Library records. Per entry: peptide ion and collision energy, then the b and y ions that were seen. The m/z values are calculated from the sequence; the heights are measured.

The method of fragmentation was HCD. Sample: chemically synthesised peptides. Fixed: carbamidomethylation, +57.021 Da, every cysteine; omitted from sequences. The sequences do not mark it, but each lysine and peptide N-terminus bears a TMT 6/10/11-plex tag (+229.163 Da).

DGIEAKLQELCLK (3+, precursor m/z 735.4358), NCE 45
345.1971, 529 (b1+) | 376.2757, 999 (y1+) | 402.2186, 539 (b2+) | 489.3598, 450 (y2+) | 515.3027, 430 (b3+) | 536.8238, 400 (b6++)
593.3658, 180 (b7++) | 644.3453, 729 (b4+) | 649.3904, 420 (y3+) | 657.3951, 280 (b8++) | 715.3824, 370 (b5+) | 721.9164, 330 (b9++)
762.4745, 310 (y4+) | 778.4584, 100 (b10++) | 858.4738, 50 (b11++) | 891.5171, 180 (y5+) | 1019.5757, 190 (y6+) | 1132.6598, 170 (y7+)
1313.7830, 120 (b8+)

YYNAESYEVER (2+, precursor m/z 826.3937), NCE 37
175.1190, 999 (y1+) | 304.1616, 70 (y2+) | 393.2336, 490 (b1+) | 403.2299, 190 (y3+) | 532.2725, 50 (y4+) | 556.2969, 160 (b2+)
670.3398, 250 (b3+) | 695.3359, 40 (y5+) | 741.3769, 220 (b4+) | 782.3679, 270 (y6+) | 870.4195, 320 (b5+) | 911.4105, 70 (y7+)
957.4515, 310 (b6+) | 982.4476, 100 (y8+) | 1096.4906, 130 (y9+) | 1120.5149, 90 (b7+) | 1249.5575, 200 (b8+) | 1259.5538, 220 (y10+)
1348.6259, 40 (b9+) | 1477.6685, 120 (b10+)

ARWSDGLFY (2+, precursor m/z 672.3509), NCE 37
182.0812, 250 (y1+) | 301.2073, 30 (b1+) | 329.1496, 280 (y2+) | 365.7135, 40 (b4++) | 423.2270, 999 (b5++) | 451.7377, 480 (b6++)
457.3084, 60 (b2+) | 508.2798, 450 (b7++) | 581.8140, 260 (b8++) | 730.4198, 20 (b4+) | 845.4467, 290 (b5+) | 902.4682, 340 (b6+)
1015.5522, 310 (b7+) | 1162.6206, 50 (b8+)

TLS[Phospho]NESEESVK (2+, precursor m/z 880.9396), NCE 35
331.2179, 639 (b1+) | 376.2757, 999 (y1+) | 444.3019, 300 (b2+) | 475.3441, 280 (y2+) | 562.3762, 420 (y3+) | 691.4188, 280 (y4+)
820.4614, 100 (y5+) | 907.4934, 230 (y6+) | 1036.5360, 80 (y7+) | 1150.5789, 100 (y8+)

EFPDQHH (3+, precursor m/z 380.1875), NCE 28
156.0768, 320 (y1+) | 293.1357, 80 (y2+) | 317.1406, 160 (y5++) | 359.2128, 969 (b1+) | 421.1942, 60 (y3+) | 506.2812, 999 (b2+)
536.2212, 220 (y4+) | 633.2739, 100 (y5+) | 718.3609, 110 (b4+) | 846.4195, 10 (b5+)

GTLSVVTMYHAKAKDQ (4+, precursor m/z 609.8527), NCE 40
147.0764, 100 (y1+) | 287.1917, 40 (b1+) | 388.2393, 140 (b2+) | 419.2556, 110 (y7+++) | 501.3234, 310 (b3+) | 524.3318, 170 (y5++)
559.8503, 460 (y6++) | 588.3555, 999 (b4+) | 619.3613, 80 (y3+) | 628.3798, 470 (y7++) | 687.4238, 699 (b5+) | 690.3984, 150 (y4+)
709.9114, 260 (y8++) | 775.4317, 150 (y9++) | 786.4922, 210 (b6+) | 825.9555, 270 (y10++) | 875.4897, 60 (y11++) | 887.5400, 150 (b7+)
1018.5804, 50 (b8+) | 1047.6562, 30 (y5+) | 1118.6934, 50 (y6+)

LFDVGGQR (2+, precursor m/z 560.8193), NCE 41
175.1190, 380 (y1+) | 303.1775, 40 (y2+) | 343.2543, 270 (b1+) | 360.1990, 30 (y3+) | 417.2205, 80 (y4+) | 490.3227, 130 (b2+)
516.2889, 999 (y5+) | 605.3496, 959 (b3+) | 631.3158, 80 (y6+) | 704.4180, 130 (b4+) | 761.4395, 150 (b5+) | 778.3842, 170 (y7+)
818.4610, 120 (b6+)

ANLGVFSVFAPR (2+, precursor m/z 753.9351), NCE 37
175.1190, 342 (y1+) | 272.1717, 602 (y2+) | 301.2073, 848 (b1+) | 343.2088, 274 (y3+) | 415.2502, 999 (b2+) | 490.2773, 219 (y4+)
528.3343, 410 (b3+) | 585.3558, 698 (b4+) | 589.3456, 110 (y5+) | 676.3777, 178 (y6+) | 684.4242, 944 (b5+) | 823.4461, 315 (y7+)
831.4926, 329 (b6+) | 918.5247, 520 (b7+) | 922.5145, 123 (y8+) | 979.5359, 616 (y9+) | 1017.5930, 370 (b8+) | 1092.6200, 246 (y10+)
1164.6615, 246 (b9+) | 1206.6630, 410 (y11+) | 1235.6986, 178 (b10+)

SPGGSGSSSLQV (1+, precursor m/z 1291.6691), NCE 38
246.1448, 50 (y2+) | 317.2022, 999 (b1+) | 414.2550, 30 (b2+) | 471.2765, 130 (b3+) | 528.2979, 190 (b4+) | 615.3300, 160 (b5+)
672.3514, 170 (b6+) | 759.3834, 230 (b7+) | 846.4155, 260 (b8+) | 933.4475, 380 (b9+) | 975.4742, 120 (y11+) | 1046.5316, 130 (b10+)
1174.5901, 100 (b11+)

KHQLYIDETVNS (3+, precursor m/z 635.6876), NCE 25
106.0499, 16 (y1+) | 220.0928, 467 (y2+) | 319.1612, 32 (y3+) | 483.3185, 48 (b4++) | 564.8502, 48 (b5++) | 621.3922, 210 (b6++)
678.9056, 193 (b7++) | 743.4269, 387 (b8++) | 793.9507, 999 (b9++) | 843.4850, 790 (b10++) | 900.5065, 32 (b11++)

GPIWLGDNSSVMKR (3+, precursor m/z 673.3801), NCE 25
175.1190, 130 (y1+) | 287.1917, 110 (b1+) | 468.7785, 30 (y6++) | 497.3285, 50 (b3+) | 525.8000, 999 (y7++) | 583.3135, 40 (y8++)
611.8242, 80 (y9++) | 668.3662, 310 (y10++) | 683.4078, 80 (b4+) | 761.4059, 70 (y11++) | 796.4919, 30 (b5+) | 866.4743, 60 (y13++)
922.5107, 70 (b13++) | 968.5403, 240 (b7+)

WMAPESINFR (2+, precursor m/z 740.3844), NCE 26
175.1190, 390 (y1+) | 322.1874, 70 (y2+) | 416.2495, 859 (b1+) | 436.2303, 70 (y3+) | 547.2900, 709 (b2+) | 549.3143, 40 (y4+)
618.3271, 999 (b3+) | 636.3464, 589 (y5+) | 765.3890, 40 (y6+) | 844.4225, 480 (b5+) | 862.4418, 909 (y7+) | 931.4545, 240 (b6+)
933.4789, 659 (y8+) | 1044.5386, 220 (b7+) | 1064.5193, 799 (y9+) | 1158.5815, 250 (b8+) | 1305.6499, 140 (b9+)